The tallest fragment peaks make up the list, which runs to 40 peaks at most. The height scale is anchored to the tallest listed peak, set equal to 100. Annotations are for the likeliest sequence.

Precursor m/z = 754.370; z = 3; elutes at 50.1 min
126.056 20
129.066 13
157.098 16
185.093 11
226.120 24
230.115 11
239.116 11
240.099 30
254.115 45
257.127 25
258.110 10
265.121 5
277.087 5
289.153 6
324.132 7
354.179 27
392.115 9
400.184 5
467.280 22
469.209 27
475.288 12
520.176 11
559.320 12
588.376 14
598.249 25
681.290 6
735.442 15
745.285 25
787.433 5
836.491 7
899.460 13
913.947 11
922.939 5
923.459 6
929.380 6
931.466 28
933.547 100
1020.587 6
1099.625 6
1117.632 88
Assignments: int(QPQ) 354.179, y8(2+) 467.280, int(PQQD) 469.209, y4 475.288, y10(2+) 559.320, y5 588.376, int(PQQDE) 598.249, y6 735.442, y7 836.491, y16(2+) 923.459, y8 933.547, y9 1020.587, y10-H2O 1099.625, y10 1117.632
Peptide: GTQ[Deamidated]QPQQDEMPSPTFLTQVK (confidence 0.45); else GTQQ[Deamidated]PQQDEMPSPTFLTQVK (confidence 0.35); else GTQQPQ[Deamidated]QDEMPSPTFLTQVK (confidence 0.05)
Source protein: Apolipoprotein C-II (APOC2, P02655) | Position in protein: 22-41 | Measured neutral mass: 2260.088 Da

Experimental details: The sample material stems from Homo sapiens. Peptides were fragmented with HCD.